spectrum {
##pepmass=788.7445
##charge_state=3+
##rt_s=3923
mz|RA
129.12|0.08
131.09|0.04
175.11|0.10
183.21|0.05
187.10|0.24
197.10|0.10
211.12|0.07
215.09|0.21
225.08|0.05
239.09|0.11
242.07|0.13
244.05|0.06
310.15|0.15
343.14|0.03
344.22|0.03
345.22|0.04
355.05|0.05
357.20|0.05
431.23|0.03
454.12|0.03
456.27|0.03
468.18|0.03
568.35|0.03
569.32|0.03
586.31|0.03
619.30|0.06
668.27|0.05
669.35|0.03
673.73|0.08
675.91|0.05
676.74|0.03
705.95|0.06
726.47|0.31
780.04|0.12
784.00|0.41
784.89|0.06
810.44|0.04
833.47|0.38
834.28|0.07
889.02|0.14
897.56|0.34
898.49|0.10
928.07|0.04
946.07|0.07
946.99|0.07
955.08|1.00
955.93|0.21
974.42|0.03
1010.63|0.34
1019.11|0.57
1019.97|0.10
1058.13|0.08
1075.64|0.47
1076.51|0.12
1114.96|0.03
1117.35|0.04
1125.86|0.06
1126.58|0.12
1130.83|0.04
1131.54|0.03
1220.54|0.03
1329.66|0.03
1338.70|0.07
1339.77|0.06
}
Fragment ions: 175.11 (y1); 431.23 (y7^2); 619.30 (y10^2); 675.91 (y11^2); 726.47 (y12^2); 784.00 (y13^2); 833.47 (y14^2); 897.56 (y15^2); 955.08 (y16^2); 1019.11 (y17^2); 1075.64 (y18^2); 215.09 (b2); 456.27 (b4); 673.73 (y17-H2O^3); 197.10 (b2-H2O); 310.15 (b3-H2O); 187.10 (a2)
ID: LTLQDQVDTLTFQSQSLRDR (prob. 0.99)
Calculated monoisotopic mass: 2363.2081 Da
Precursor mass error: +1.5 ppm
Explained intensity: 59%
Bond coverage: 11 of 19
Protein: Microtubule-associated tumor suppressor candidate 2 homolog (Mtus2, Q3UHD3)

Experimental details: Origin (species): Mus musculus. Conditions of this sample: strain: Swiss; material: brain synaptic membrane fraction; time: postnatal day 15; extract: co-immunoprecipitation, on-bead tryptic digest. The proteins were cleaved with trypsin. Spectra were acquired by HCD fragmentation; the instrument was Orbitrap Fusion. Fragment m/z values are accurate only to about 0.5.